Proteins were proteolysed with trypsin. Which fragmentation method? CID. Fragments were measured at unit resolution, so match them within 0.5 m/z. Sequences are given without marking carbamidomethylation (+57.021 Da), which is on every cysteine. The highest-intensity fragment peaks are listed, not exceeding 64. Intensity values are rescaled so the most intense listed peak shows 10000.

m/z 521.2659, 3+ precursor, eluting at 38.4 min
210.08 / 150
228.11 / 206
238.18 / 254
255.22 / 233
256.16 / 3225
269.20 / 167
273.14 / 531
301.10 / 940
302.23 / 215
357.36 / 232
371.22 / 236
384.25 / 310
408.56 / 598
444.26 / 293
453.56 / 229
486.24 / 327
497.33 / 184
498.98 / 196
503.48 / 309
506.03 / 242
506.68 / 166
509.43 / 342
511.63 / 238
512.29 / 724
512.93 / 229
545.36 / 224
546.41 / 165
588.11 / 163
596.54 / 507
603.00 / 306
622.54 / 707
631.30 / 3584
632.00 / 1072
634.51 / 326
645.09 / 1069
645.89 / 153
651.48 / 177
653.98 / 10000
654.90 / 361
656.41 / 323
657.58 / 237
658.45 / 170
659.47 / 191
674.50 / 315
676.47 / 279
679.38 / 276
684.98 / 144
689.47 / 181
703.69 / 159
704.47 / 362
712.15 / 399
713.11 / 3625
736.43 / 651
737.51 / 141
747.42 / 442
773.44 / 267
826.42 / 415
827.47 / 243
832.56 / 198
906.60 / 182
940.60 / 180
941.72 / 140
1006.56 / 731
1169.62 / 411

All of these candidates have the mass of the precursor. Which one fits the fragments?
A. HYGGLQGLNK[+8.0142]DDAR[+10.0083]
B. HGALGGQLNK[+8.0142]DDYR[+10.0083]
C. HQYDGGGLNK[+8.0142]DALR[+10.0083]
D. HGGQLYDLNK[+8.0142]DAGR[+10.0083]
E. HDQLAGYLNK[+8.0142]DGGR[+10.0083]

HYGGLQGLNK[+8.0142]DDAR[+10.0083], choice A. Tally of matched b and y ions: 18 for A, 4 for B, 5 for C, 5 for D and 8 for E.

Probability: 0.99
Assignments: 238.18 is y2-H2O, 256.16 is y2, 273.14 is a2, 301.10 is b2, 357.36 is b7^2+, 371.22 is y3, 486.24 is y4, 596.54 is b11^2+, 603.00 is y11^2+, 631.30 is y12^2+, 645.09 is b12-H2O^2+, 653.98 is b12^2+, 656.41 is b6, 713.11 is y13^2+, 736.43 is y6, 737.51 is y6 M+1, 826.42 is b8, 827.47 is b8 M+1